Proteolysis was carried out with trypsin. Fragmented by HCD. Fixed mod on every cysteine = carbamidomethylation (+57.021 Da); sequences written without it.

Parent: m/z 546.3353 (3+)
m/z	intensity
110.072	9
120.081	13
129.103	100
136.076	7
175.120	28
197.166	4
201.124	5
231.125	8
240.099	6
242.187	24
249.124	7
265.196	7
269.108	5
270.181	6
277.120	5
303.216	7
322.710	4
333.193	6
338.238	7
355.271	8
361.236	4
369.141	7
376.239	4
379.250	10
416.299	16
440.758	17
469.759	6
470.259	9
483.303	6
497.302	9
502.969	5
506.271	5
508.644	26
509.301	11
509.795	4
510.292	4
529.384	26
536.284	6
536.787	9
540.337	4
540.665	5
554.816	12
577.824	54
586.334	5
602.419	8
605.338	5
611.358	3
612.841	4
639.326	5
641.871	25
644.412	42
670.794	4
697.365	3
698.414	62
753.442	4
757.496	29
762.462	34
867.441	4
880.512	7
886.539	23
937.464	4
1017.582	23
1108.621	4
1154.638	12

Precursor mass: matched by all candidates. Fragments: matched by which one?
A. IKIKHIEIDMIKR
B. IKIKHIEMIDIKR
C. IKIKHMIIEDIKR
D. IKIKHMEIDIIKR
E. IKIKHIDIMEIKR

Choose D, IKIKHMEIDIIKR. Ion types: b and y; matched: 13 for A, 16 for B, 15 for C, 25 for D and 13 for E.

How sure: 0.99
Peaks accounted for:
* 175.120 = y1+ +R
* 303.216 = y2+ +K
* 416.299 = y3+ +I
* 529.384 = y4+ +I
* 265.196 = y4++
* 644.412 = y5+ +D
* 322.710 = y5++
* 757.496 = y6+ +I
* 379.250 = y6++
* 886.539 = y7+ +E
* 1017.582 = y8+ +M
* 1154.638 = y9+ +H
* 577.824 = y9++
* 641.871 = y10++ +K
* 698.414 = y11++ +I
* 762.462 = y12++ +K
* 508.644 = y12+++
* 242.187 = b2+ +IK
* 355.271 = b3+ +I
* 376.239 = b6++ +KHM
* 880.512 = b7+ +E
* 440.758 = b7++
* 497.302 = b8++ +I
* 1108.621 = b9+ +D
* 554.816 = b9++
* 611.358 = b10++ +I
* 602.419 = b5-H2O+
* 540.337 = prec-H2O+++
* 540.665 = prec-NH3+++
* 269.108 = int. HM
* 110.072 = H immonium